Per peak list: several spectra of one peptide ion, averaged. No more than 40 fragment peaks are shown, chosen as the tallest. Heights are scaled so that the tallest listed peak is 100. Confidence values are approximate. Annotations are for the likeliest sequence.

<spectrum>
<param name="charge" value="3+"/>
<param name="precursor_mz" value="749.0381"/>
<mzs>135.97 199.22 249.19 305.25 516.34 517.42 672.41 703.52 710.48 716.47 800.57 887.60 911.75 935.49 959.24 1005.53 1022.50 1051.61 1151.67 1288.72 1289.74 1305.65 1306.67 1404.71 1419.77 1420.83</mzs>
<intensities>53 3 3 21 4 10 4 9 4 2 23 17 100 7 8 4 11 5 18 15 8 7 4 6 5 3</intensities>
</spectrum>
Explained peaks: y17²⁺ at 911.75 | imm. Y at 135.97 | y8 at 800.57 | y3 at 305.25 | y11 at 1151.67 | y9 at 887.60 | y12 at 1288.72 | y5 at 517.42 | y7 at 703.52 | y18-H2O²⁺ at 959.24 | y12 13C at 1289.74 | y13 at 1419.77 | y13²⁺ at 710.48 | b18-H2O²⁺ at 1005.53 | y13 13C at 1420.83
Interpretation: FYLPGTFMHTYSPGEVISAK
Confidence: 0.90
Modifications: none
Elemental formula: C106H153N23O29S
Share of listed intensity explained: 84%
Backbone bonds with an ion: 9 of 19

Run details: Species of origin: Zea mays. For these spectra the fragmentation method was HCD. Fragment tolerance: 0.5 m/z.